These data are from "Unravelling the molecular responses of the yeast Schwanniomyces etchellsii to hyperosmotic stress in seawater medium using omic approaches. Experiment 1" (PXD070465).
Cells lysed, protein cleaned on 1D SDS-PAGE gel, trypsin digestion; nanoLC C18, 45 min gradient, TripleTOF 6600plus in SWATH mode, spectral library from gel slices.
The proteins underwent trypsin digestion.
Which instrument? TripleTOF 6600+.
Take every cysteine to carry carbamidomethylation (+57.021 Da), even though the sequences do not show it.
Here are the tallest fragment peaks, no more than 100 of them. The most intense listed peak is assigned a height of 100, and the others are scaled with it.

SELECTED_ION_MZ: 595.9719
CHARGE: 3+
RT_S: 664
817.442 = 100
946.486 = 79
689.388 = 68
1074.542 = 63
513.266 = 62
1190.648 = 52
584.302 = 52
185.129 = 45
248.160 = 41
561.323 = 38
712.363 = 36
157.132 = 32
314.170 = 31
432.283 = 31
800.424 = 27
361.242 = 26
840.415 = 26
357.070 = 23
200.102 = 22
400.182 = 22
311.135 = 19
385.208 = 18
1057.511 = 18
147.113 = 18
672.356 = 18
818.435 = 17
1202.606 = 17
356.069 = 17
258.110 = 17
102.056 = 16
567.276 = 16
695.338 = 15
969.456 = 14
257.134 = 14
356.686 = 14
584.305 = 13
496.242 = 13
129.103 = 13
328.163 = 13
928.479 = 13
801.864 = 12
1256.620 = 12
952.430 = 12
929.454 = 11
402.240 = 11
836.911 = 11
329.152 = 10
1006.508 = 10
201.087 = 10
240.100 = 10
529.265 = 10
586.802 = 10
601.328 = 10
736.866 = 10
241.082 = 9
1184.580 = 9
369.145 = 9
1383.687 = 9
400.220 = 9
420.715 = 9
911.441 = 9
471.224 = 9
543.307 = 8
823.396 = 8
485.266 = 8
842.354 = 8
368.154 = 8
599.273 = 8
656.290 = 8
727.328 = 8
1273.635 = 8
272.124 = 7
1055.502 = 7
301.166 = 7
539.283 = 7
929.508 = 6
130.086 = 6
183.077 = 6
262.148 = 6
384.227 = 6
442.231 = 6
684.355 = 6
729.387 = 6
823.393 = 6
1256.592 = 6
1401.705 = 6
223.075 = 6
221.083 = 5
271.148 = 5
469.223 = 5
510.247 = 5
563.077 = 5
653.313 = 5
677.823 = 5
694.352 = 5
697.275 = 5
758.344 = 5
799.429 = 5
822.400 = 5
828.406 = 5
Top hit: IAEAQAQQEQQEALTK
Assignment confidence: 99%
Modifications: none
Calculated monoisotopic mass: 1784.8905 Da
Share of listed intensity explained: 73%
Cleavages seen: 15 of 15
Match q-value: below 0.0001
Precursor neutral mass: 1784.894 Da
Residues the ladder does not order: none
Peak assignments: 102.056 immonium E | 129.103 y1-H2O | 130.086 y1-NH3 | 147.113 y1 | 157.132 a2 | 183.077 int AE-H2O | 185.129 b2 | 200.102 int AQ | 201.087 int AE | 240.100 int QE-H2O | 248.160 y2 | 258.110 int QE | 272.124 int AEA | 314.170 b3 | 328.163 int QAQ | 361.242 y3 | 385.208 b4 | 400.182 int AEAQ | 400.220 y7-H2O^2 | 432.283 y4 | 442.231 int QEAL | 496.242 b5-NH3 | 513.266 b5 | 529.265 y9-NH3^2 | 543.307 y5-H2O | 561.323 y5 | 567.276 b6-NH3 | 584.302 b6 | 672.356 y6-NH3 | 689.388 y6 | 694.352 b7-H2O | 695.338 b7-NH3 | 712.363 b7 | 736.866 y13^2 | 799.429 y7-H2O | 800.424 y7-NH3 | 817.442 y7 | 822.400 b8-H2O | 823.396 b8-NH3 | 828.406 y15-NH3^2 | 836.911 y15^2 | 840.415 b8 | 928.479 y8-H2O | 929.454 y8-NH3 | 946.486 y8 | 952.430 b9-NH3 | 969.456 b9 | 1057.511 y9-NH3 | 1074.542 y9 | 1184.580 y10-H2O | 1202.606 y10 | 1256.620 y11-NH3 | 1273.635 y11 | 1383.687 y12-H2O | 1401.705 y12